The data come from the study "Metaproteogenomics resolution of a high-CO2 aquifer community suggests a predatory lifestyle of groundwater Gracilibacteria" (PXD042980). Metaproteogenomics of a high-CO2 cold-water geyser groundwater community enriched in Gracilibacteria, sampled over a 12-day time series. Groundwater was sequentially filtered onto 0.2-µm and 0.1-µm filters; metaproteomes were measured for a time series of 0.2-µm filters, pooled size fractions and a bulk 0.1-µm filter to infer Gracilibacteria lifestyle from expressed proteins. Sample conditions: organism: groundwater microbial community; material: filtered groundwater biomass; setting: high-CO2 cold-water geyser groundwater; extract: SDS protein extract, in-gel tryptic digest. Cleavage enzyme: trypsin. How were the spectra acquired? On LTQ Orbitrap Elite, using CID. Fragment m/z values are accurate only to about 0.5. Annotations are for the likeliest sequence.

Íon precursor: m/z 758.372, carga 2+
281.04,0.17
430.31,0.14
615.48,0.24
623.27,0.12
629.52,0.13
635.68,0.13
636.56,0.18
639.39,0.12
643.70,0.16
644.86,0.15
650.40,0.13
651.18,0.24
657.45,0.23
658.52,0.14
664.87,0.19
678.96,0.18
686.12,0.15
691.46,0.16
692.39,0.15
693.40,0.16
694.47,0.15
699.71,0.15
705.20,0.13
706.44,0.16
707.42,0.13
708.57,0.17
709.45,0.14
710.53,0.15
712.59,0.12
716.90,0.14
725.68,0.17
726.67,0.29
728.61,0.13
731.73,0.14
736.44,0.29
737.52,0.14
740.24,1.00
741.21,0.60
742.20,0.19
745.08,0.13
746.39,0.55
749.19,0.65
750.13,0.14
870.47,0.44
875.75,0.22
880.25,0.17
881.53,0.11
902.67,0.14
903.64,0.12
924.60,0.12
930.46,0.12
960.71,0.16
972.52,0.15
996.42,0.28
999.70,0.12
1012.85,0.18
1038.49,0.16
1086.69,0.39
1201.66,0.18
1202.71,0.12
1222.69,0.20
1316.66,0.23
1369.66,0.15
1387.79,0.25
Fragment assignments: 430.31 b_4, 636.56 y_6, 749.19 prec-H2O++, 870.47 y_8, 999.70 y_9, 1038.49 b_10, 1086.69 y_10, 1201.66 y_11, 1202.71 y_11 13C, 1222.69 b_12, 1316.66 y_12, 1369.66 b_13, 1387.79 y_13
Peptide matches: {"KADDSESFSALAFK": "secure"}
Mods: none
Chemical formula: C67H102N16O24
Share of listed intensity explained: 24%
Measured neutral mass: 1514.729 Da
Order taken from the database: S7-F8, S9-A10, L11-A12